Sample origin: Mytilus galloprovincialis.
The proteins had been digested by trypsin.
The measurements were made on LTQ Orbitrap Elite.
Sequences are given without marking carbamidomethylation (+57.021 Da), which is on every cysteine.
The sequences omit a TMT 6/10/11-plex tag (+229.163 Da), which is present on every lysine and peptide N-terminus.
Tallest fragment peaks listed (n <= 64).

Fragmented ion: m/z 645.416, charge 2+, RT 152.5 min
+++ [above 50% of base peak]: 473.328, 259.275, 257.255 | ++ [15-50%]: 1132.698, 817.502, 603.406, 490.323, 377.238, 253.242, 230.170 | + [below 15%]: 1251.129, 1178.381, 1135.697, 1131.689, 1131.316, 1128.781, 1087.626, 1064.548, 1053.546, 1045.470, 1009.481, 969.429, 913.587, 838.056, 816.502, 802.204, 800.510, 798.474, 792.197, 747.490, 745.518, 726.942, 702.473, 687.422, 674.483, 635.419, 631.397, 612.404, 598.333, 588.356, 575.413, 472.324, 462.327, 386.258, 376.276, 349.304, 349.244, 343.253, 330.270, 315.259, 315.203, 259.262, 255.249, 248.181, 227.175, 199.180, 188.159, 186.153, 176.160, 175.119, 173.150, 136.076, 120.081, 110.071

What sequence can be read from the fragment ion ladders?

Precursor record: m/z 645.416 | charge 2+ | neutral mass 1288.817 Da.

From the C-terminus, the y series, with water plus one proton (19.018) as its origin:
y1 376.276: +357.258 = K(+229.16)
y2 473.328: +97.052 = P
y3 588.356: +115.028 = D
y4 687.422: +99.066 = V
y5 800.510: +113.088 = L/I
y6 913.587: +113.077 = L/I
Difference between MH+ and the last y ion: 376.24 = F with the terminal +229.16

Reading the b ions from the N-terminus, with a proton (1.007) as the start:
b1 377.238: +376.231 = F with the terminal +229.16
b2 490.323: +113.085 = L/I
b3 603.406: +113.083 = L/I
b4 702.473: +99.067 = V
b5 817.502: +115.029 = D
Last b ion to MH+ minus water: 454.31 = a gap (could be K(+229.16) + P, in either order)

The matched peptide reads FLLVDPK and has a calculated mass of 1288.816 Da. Telling L from I takes more than these masses.

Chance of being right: 0.99
Peak identities: 376.276 [y1], 473.328 [y2], 588.356 [y3], 687.422 [y4], 800.510 [y5], 913.587 [y6], 377.238 [b1], 490.323 [b2], 603.406 [b3], 702.473 [b4], 817.502 [b5], 349.244 [a1], 462.327 [a2], 575.413 [a3], 674.483 [a4], 199.180 [int LL-CO], 227.175 [int LL], 120.081 [immonium F], 230.170 [intact tag]